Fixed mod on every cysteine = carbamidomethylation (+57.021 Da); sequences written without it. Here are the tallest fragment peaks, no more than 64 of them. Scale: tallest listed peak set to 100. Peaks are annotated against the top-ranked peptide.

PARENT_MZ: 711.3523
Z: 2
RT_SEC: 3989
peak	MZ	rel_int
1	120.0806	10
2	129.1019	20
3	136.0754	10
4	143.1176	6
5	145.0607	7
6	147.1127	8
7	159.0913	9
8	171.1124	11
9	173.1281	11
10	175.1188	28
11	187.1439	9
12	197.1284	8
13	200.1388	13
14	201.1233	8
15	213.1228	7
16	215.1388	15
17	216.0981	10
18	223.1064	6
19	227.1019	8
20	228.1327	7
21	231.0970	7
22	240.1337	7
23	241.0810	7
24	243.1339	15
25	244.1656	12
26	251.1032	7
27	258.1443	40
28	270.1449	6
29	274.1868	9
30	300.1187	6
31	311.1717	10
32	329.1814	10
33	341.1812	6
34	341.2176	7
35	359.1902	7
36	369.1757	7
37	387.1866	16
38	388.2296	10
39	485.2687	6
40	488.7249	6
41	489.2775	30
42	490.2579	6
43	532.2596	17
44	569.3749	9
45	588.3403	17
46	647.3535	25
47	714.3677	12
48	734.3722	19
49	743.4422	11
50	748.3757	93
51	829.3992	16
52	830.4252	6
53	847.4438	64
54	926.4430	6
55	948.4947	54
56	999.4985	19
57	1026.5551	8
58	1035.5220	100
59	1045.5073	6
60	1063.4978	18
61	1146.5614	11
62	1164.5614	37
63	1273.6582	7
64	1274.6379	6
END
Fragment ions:
m/z 1035.5220: y9
m/z 748.3757: y6
m/z 847.4438: y7
m/z 948.4947: y8
m/z 258.1443: b3
m/z 1164.5614: y10
m/z 489.2775: y4
m/z 175.1188: y1
m/z 588.3403: y5
m/z 387.1866: b4
m/z 215.1388: internal LE-CO
m/z 243.1339: internal LE
m/z 1146.5614: y10-H2O
m/z 171.1124: internal GL
m/z 173.1281: internal TV-CO
m/z 388.2296: y3
m/z 216.0981: internal TN
m/z 274.1868: y2
m/z 201.1233: internal TV
m/z 369.1757: b4-H2O
m/z 240.1337: b3-H2O
m/z 359.1902: a4
m/z 145.0607: b2
m/z 143.1176: internal GL-CO
m/z 830.4252: y7-NH3
Call: SGLESTVCVTNVR
How sure: 0.90
Calculated monoisotopic mass: 1420.6980 Da; Error: -5.6 ppm; Matched intensity: 62%; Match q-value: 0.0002; Taxon: Homo sapiens; Precursor neutral mass: 1420.690 Da; Order taken from the database: S1-G2

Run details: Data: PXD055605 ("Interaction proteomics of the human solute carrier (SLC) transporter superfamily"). The sample originates from Homo sapiens. Experimental condition: strain: HEK 293 Jump In T-REx; material: cells; genotype: overexpression of strep-HA-tagged SLC15A3; treatment: doxycycline induction; dose: 1 µg/mL doxycycline; time: 24 h induction; medium: high-glucose DMEM with 10% FBS; extract: StrepTactin affinity purification. The enzyme used for digestion was trypsin. Instrument used: Q Exactive. Fragmentation used: HCD.